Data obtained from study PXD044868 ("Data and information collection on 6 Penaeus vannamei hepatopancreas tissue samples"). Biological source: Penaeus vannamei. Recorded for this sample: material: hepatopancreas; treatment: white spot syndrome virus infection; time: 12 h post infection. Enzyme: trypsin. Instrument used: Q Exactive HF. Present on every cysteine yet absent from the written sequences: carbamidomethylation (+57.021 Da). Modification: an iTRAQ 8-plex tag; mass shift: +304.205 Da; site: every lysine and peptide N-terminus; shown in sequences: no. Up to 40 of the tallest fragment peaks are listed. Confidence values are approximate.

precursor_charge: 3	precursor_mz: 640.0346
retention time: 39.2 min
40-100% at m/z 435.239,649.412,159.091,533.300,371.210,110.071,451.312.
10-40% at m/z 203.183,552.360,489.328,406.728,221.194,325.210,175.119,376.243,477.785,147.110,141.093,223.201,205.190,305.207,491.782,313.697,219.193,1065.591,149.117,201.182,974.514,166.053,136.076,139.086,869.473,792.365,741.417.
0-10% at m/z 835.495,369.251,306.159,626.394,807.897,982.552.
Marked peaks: y(1) +K 451.312, y(2) +T 552.360, y(3) +P 649.412, y(3)++ 325.210, y(4) +W 835.495, b(1) +A 376.243, b(2) +L 489.328, b(3) +H 626.394, b(3)++ 313.697, b(4) +D 741.417, b(4)++ 371.210, b(5)++ +A 406.728, b(6) +G 869.473, b(6)++ 435.239, b(7) +L 982.552, b(7)++ 491.782, b(8)-H2O 1065.591, b(8)-H2O++ 533.300, H immonium 110.071, W immonium 159.091, intact tag 305.207
Sequences that fit:
* ALHDAGLTWPTK 99%
Chemical formula: C74[13C]14H140N22[15N]2O23; Calculated monoisotopic mass: 1917.0934 Da; Mass error: -5.9 ppm; Explained intensity: 69%; Bonds covered: 11 of 11; Protein match: Alpha-mannosidase (C7M84_021358, A0A3R7QZR3); Residues: 365-376; Species: Penaeus vannamei; Neutral mass: 1917.082 Da